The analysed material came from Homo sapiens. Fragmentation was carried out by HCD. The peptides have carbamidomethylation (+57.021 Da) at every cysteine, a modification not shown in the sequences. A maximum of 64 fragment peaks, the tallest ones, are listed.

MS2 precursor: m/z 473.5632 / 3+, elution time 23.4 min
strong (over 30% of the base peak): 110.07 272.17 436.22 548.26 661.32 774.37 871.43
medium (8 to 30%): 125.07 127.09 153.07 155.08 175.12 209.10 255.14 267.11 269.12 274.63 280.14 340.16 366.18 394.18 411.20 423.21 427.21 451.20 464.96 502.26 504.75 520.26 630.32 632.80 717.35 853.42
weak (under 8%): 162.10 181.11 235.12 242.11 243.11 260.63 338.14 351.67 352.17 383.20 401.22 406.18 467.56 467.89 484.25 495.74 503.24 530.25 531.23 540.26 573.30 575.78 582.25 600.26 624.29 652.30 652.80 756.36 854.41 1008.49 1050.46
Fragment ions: y1 175.12 | y2 272.17 | y3 401.22 | y4 502.26 | y5 573.30 | y6 630.32 | y7 717.35 | y8 774.37 | y9 871.43 | y9^2 436.22 | y10 1008.49 | y10^2 504.75 | y11^2 540.26 | y12^2 575.78 | y13^2 632.80 | y14^2 661.32 | b2 155.08 | b3 269.12 | b4 340.16 | b5 411.20 | b6 548.26 | b6^2 274.63 | b8^2 351.67 | y2-NH3 255.14 | y3-H2O 383.20 | y4-H2O 484.25 | y8-H2O 756.36 | y9-H2O 853.42 | y9-NH3 854.41 | y9-H2O^2 427.21 | y10-H2O^2 495.74 | y13-NH3^2 624.29 | y14-H2O^2 652.30 | y14-NH3^2 652.80 | b5-NH3 394.18 | b6-H2O 530.25 | b6-NH3 531.23 | a2 127.09 | a6 520.26 | precursor-H2O^3 467.56 | precursor-NH3^3 467.89 | int(AH-CO) 181.11 | int(AH) 209.10 | int(HP) 235.12 | int(PGS) 242.11 | int(GNA) 243.11 | int(AAH) 280.14 | imm H 110.07
Match: PGNAAHPGSGATEPR
Conf.: very strong
Next best: nothing close
PTMs: none | Calculated mass: 1417.6698 Da | Error: -1.5 ppm | Cleavages seen: 14 of 14 | From protein: Coiled-coil domain-containing protein 107 (CCDC107, Q8WV48) | Protein's organism: Homo sapiens | Neutral mass: 1417.668 Da